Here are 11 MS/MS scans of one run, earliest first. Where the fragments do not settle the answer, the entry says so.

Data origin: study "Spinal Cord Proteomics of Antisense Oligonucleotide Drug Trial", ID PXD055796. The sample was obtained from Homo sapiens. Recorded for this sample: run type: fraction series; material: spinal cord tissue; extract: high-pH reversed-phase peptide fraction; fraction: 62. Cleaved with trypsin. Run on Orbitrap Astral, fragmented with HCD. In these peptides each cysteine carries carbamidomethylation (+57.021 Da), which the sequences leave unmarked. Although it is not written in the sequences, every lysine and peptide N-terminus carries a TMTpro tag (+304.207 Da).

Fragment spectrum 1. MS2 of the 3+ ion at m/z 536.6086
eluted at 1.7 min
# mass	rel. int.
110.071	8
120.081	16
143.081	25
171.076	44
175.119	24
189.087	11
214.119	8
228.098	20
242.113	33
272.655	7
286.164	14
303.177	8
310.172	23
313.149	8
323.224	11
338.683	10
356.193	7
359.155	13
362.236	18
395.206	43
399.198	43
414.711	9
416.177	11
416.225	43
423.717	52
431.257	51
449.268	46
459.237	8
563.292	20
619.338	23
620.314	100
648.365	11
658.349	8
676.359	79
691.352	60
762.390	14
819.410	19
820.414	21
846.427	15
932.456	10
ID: GSP[Oxidation]GGP[Oxidation]GAAGFP[Oxidation]GAR (favoured, 75%)
Fragment matches:
y6	620.314
b5	676.359
y7	691.352
b2-H2O	431.257
b2	449.268
internal-P[Oxidation]G	171.076
y4	416.225
y4-NH3	399.198
internal-P[Oxidation]GA	242.113
internal-AA	143.081
y1	175.119
b4	619.338
y5	563.292
internal-P[Oxidation]GG	228.098
y9	819.410
b1	362.236
immonium F	120.081
b7	846.427
y8	762.390
a5	648.365
y10	932.456
b5-H2O	658.349
internal-P[Oxidation]GAA	313.149
y3	303.177

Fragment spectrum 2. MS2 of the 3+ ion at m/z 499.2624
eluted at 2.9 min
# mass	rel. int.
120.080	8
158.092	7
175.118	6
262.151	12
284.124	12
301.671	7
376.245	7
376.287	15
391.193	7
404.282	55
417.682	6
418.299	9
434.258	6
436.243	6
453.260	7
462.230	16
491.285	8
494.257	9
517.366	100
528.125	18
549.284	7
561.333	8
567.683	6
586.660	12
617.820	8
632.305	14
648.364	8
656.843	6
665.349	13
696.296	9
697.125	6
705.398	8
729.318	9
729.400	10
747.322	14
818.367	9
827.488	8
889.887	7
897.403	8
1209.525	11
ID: VLPAN[Deamidated]SM[Oxidation]AESR (probable, 95%)
Monoisotopic mass: 1494.7673 Da
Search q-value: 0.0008
Fragment matches:
b2	517.366
b1	404.282
y4	462.230
a1	376.287
y7-CH4SO	747.322
y2	262.151
internal-PAN[Deamidated]	284.124
y8-CH4SO	818.367
y6	696.296
y1-NH3	158.092
y3	391.193
y1	175.118

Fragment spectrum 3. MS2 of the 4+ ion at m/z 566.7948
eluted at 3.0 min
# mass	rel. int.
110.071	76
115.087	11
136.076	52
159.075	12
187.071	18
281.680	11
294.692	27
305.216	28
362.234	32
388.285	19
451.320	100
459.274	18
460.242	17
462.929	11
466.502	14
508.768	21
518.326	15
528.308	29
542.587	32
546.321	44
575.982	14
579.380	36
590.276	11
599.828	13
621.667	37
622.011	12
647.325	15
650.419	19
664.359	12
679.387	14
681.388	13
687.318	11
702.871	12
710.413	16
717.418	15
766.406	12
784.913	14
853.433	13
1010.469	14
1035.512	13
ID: GPSYGEDVSN[Deamidated]TTTAQK (favoured, 75%)
Fragment matches:
y1	451.320
immonium Y	136.076
b3	546.321
y2	579.380
b1	362.234
b3-H2O	528.308
whole tag	305.216
y3	650.419
internal-GE	187.071
a3	518.326
b7	1010.469
b5	766.406
internal-GE-CO	159.075
y2-NH3 2+	281.680

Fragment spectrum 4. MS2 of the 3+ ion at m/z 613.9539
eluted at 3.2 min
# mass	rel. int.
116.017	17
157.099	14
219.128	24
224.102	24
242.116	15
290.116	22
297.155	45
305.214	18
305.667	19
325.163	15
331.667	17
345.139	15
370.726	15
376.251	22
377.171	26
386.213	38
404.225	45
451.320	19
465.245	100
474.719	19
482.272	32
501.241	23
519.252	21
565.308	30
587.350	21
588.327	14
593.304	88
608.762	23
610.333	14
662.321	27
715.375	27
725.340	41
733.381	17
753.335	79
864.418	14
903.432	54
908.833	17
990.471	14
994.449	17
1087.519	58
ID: no reliable match

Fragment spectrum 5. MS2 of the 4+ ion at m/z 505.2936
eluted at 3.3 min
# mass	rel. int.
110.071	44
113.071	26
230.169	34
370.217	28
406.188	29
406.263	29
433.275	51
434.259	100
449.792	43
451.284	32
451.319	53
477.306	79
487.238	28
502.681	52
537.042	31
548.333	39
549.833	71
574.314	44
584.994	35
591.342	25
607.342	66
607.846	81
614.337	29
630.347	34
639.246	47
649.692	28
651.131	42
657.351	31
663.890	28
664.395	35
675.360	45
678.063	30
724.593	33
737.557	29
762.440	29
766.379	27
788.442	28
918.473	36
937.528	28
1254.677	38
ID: ERTLDEAPRPPK as its M+1 isotope (probable, 90%)
Monoisotopic mass: 2016.1613 Da
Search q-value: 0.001
Fragment matches:
b1	434.259
y8 2+ isotope	607.846
y7 2+	549.833
y8 2+	607.342
y1	451.319
y5 2+	449.792
y9 2+ isotope	664.395
a1	406.263
y9 2+	663.890

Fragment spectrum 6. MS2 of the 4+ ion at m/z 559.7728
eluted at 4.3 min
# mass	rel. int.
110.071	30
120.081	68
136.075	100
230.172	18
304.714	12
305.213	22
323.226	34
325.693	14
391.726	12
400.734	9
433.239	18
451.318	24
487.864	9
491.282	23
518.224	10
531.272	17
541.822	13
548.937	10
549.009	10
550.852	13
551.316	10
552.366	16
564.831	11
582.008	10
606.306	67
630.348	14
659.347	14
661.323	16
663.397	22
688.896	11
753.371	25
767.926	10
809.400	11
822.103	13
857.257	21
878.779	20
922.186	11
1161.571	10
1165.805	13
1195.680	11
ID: GEDFYCVTCHE[Dehydrated]TK (probable, 85%)
Monoisotopic mass: 2235.0586 Da
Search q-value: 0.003
Fragment matches:
immonium Y	136.075
immonium F	120.081
b3	606.306
immonium H	110.071
b4	753.371
y1	451.318
b2	491.282
y3	663.397
whole tag	305.213
y6 2+	531.272
y2	552.366
y4-H2O 2+	391.726
y4 2+	400.734

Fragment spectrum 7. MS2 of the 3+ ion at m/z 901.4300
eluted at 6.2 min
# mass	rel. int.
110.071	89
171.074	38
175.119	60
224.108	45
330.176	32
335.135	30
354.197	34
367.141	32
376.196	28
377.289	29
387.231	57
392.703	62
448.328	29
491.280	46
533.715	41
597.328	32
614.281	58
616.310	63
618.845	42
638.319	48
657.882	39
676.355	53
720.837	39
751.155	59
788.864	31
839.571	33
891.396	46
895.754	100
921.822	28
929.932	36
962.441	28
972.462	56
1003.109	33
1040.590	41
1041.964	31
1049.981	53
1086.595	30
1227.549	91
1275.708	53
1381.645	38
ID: EWYYGN[Deamidated]VTRHQAECALNER as its M+1 isotope (uncertain, 45%)
Fragment matches:
y10	1227.549
immonium H	110.071
y1	175.119
y10 2+	614.281
y7	891.396
b14-NH3 2+	1041.964
y8	962.441

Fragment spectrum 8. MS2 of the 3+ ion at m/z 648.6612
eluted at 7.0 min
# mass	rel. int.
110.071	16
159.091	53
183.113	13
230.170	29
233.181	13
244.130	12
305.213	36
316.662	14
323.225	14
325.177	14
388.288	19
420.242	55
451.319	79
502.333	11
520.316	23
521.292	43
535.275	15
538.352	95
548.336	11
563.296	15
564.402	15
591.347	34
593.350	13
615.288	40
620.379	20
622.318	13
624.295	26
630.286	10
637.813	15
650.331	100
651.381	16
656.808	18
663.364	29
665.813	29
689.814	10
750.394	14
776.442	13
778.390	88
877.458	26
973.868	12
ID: DTEQVDN[Ammonia-loss]WMSK (favoured, 70%)
Fragment matches:
b3	650.331
y2	538.352
b4	778.390
y1	451.319
b1	420.242
immonium W	159.091
b2	521.292
whole tag	305.213
b5	877.458
y3-H2O	651.381
a4	750.394

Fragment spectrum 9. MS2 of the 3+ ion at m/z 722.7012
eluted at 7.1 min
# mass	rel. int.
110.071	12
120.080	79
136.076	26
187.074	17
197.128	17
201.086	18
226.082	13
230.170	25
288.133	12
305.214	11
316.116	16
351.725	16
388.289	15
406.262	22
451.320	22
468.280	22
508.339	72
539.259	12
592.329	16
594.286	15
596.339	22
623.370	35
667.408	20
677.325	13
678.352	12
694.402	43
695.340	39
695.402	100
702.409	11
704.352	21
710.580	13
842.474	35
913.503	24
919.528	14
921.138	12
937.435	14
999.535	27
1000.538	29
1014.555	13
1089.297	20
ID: YAGVFAENAEDADGK as its M+1 isotope (probable, 90%)
Monoisotopic mass: 2164.0934 Da
Fragment matches:
b4	695.402
immonium F	120.080
y2	508.339
y4	694.402
b5	842.474
y3	623.370
immonium Y	136.076
b6	913.503
y1	451.320
b1	468.280
b3	596.339
a4	667.408
internal-AE	201.086
internal-DA	187.074
internal-AED	316.116
whole tag	305.214

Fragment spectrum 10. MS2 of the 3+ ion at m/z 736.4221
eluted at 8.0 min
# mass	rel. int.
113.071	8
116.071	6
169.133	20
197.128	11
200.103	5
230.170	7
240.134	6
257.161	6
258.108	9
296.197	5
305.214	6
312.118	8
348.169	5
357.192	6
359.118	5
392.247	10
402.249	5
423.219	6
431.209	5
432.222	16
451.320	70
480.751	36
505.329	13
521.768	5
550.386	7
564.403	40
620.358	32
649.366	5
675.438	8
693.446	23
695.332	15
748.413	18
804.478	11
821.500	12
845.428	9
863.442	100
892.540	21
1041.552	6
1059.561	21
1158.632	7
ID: SLDQDPVVR[Deamidated]AQEIK (probable, 90%)
Monoisotopic mass: 2206.2454 Da
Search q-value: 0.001
Fragment matches:
b5	863.442
y1	451.320
y2	564.403
b3	620.358
y3	693.446
y5	892.540
b7	1059.561
internal-PV-CO	169.133
b4	748.413
b2	505.329
y4	821.500
internal-PV	197.128
y4-NH3	804.478
b1	392.247
b5-H2O	845.428
internal-QE	258.108
y3-H2O	675.438
b8	1158.632
internal-VR[Deamidated]	257.161
whole tag	305.214
b7-H2O	1041.552
internal-DQD	359.118
internal-PVV	296.197
y4-H2O 2+	402.249
internal-AQ	200.103

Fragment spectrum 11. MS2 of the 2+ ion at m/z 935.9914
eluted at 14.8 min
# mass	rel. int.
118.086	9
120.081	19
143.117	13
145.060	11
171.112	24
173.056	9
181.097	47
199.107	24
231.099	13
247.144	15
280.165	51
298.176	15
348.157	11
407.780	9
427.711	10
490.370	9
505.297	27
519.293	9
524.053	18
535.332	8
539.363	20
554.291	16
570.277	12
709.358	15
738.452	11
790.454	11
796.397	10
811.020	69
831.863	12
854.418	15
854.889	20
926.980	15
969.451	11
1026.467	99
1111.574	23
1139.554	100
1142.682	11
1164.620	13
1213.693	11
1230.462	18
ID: AEYEGDGIPTVFVAV (probable, 85%)
Monoisotopic mass: 1869.9685 Da
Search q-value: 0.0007
Fragment matches:
b8	1139.554
b7	1026.467
internal-PTV-H2O	280.165
b2	505.297
y2-H2O	171.112
immonium F	120.081
internal-PTV	298.176
parent-H2O 2+	926.980
b5	854.418
b6	969.451
y1	118.086